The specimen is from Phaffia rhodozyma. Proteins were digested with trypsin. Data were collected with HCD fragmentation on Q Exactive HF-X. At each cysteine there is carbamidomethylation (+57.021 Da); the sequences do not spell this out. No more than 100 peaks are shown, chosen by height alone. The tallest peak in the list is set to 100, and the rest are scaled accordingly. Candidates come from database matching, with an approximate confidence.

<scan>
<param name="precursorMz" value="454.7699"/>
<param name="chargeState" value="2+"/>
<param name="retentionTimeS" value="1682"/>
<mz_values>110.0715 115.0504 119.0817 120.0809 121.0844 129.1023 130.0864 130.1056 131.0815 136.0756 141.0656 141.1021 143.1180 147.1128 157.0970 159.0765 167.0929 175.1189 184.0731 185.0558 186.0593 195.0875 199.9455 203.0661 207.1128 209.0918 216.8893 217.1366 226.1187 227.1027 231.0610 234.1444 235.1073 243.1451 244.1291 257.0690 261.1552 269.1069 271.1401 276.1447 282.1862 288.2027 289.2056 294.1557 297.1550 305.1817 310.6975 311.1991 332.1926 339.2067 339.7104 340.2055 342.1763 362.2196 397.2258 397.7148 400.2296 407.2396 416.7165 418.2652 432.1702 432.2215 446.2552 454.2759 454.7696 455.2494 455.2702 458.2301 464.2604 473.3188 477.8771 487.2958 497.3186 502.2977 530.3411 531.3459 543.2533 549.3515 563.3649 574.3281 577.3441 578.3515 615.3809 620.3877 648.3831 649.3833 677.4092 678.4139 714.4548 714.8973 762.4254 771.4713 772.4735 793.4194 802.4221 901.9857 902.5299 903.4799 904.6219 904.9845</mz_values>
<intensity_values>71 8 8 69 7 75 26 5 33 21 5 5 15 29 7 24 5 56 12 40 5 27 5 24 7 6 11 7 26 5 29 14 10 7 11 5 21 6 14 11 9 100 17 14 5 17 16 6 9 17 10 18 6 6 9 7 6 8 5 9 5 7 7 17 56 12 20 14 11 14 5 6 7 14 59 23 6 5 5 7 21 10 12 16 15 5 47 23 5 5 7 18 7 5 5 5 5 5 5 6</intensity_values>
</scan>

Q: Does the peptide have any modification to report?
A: None to report.

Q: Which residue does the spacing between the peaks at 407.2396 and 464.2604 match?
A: The separation is 57.0208, consistent with glycine (G) at residue mass 57.0215.

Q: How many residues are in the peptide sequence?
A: Number of residues: 9.

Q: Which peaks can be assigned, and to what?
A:
ion	m/z
y1+	147.1128
y2+	261.1552
y3+	332.1926
y5+	502.2977
y6+	615.3809
y7+	714.4548
y8+	771.4713
b2+	195.0875
b3+	294.1557
b4+	407.2396
b5+	464.2604
b6+	577.3441
b7+	648.3831
b8+	762.4254
y1-H2O+	129.1023
y1-NH3+	130.0864
y2-H2O+	243.1451
y2-NH3+	244.1291
b3-H2O+	276.1447
a2+	167.0929
a6+	549.3515
a7+	620.3877
precursor-NH3++	446.2552
precursor++	454.7696
imm H	110.0715
y1-H2O+ isotope	130.1056
precursor++ isotope	455.2702
b6+ isotope	578.3515
b7+ isotope	649.3833
y8+ isotope	772.4735

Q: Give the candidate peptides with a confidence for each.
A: HGVLGLANK
Match probability: 99%

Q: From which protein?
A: Multicopper oxidases (A0A0F7SU45), residues 620 to 628.

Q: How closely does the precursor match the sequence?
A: Error in ppm: +1.4 (calculated m/z 454.7693).

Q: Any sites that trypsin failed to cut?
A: Missed cleavages: none.

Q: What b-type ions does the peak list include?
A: b2, b3, b4, b5, b6, b7 and b8.